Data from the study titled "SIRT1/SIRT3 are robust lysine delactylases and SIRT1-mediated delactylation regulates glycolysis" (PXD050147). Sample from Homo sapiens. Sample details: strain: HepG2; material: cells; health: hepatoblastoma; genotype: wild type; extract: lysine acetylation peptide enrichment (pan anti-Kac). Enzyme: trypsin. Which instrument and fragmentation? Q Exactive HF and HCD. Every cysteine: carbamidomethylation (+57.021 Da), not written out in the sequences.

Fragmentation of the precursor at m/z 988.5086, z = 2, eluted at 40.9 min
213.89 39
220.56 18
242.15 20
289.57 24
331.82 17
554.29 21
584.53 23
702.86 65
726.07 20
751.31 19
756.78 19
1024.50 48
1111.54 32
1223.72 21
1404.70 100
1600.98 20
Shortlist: {"AK(+42.01)TQTPPVSPAPQPTEER": 0.60, "something unlisted": 0.40}
Fragment assignments:
- 242.15: b2
- 554.29: b5-H2O
- 702.86: y13++
- 1024.50: y9
- 1111.54: y10
- 1404.70: y13